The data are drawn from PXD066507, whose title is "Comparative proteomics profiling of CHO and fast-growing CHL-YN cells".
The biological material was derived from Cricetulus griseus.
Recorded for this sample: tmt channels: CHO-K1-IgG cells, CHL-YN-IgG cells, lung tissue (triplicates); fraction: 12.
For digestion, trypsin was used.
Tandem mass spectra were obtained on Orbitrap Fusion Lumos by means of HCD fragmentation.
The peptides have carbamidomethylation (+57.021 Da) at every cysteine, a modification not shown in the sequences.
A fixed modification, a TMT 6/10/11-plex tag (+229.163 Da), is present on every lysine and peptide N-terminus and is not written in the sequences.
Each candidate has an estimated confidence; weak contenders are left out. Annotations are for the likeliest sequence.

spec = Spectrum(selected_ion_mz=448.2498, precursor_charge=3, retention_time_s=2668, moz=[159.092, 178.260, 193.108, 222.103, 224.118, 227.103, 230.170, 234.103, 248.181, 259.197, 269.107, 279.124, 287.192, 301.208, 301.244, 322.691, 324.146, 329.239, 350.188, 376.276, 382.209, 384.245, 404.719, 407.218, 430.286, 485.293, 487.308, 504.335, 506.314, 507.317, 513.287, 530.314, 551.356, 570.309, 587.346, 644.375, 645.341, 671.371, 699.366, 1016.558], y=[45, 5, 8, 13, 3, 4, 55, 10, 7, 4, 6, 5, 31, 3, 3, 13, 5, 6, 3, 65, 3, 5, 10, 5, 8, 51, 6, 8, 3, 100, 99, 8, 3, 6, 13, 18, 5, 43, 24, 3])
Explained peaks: 159.092 -> imm. W | 227.103 -> internal PE | 230.170 -> tag ion | 259.197 -> a1 | 269.107 -> internal HM | 287.192 -> b1 | 322.691 -> y3²⁺ | 324.146 -> internal WH | 376.276 -> y1 | 384.245 -> b2 | 407.218 -> y4-NH3²⁺ | 485.293 -> a3 | 507.317 -> y2 | 513.287 -> b3 | 644.375 -> y3 | 671.371 -> a4 | 699.366 -> b4
Possible identities:
* GPEWHMK (0.99)
PTMs: only the fixed ones | Chemical formula: C56[13C]8H97N13[15N]2O14S | Mass error: +0.5 ppm | Share of listed intensity explained: 80% | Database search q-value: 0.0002